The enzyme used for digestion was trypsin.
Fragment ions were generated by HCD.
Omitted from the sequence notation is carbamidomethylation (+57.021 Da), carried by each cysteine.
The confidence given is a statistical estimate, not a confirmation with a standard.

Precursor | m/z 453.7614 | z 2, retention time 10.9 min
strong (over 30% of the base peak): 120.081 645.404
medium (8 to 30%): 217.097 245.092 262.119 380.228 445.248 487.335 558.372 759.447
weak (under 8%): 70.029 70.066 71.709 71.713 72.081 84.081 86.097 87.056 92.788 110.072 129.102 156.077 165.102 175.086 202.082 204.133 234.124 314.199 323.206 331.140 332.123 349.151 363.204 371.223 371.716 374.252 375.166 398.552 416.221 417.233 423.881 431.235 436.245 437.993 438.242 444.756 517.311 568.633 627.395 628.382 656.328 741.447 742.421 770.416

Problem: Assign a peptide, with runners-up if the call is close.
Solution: FNSAIR[+14.0157]GK
Assignment confidence: 0.99

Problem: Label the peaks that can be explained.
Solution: 120.081 imm(F), 645.404 y6, 262.119 b2, 759.447 y7, 487.335 y4, 558.372 y5, 245.092 b2-NH3, 445.248 parent-NH3 2+, 380.228 y7 2+, 742.421 y7-NH3, 234.124 a2, 371.716 y7-NH3 2+, 323.206 y6 2+, 314.199 y6-H2O 2+, 371.223 y7-H2O 2+, 374.252 y3, 331.140 b3-H2O, 349.151 b3, 444.756 parent-H2O 2+, 84.081 imm(K-NH3), 86.097 imm(L/I), 627.395 y6-H2O, 202.082 internal NS, 129.102 y1-H2O, 204.133 y2, 628.382 y6-NH3, 87.056 imm(N), 332.123 b3-NH3

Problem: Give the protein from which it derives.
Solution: RNA-binding protein 39 (RBM39, Q14498), residues 104 to 111.

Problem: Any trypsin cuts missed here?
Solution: None were missed.

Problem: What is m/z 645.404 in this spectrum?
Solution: m/z 645.404 is identified as y6, representing the last 6 residues (SAIRGK), charge 1+.

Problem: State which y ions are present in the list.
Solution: y2, y3, y4, y5, y6 and y7.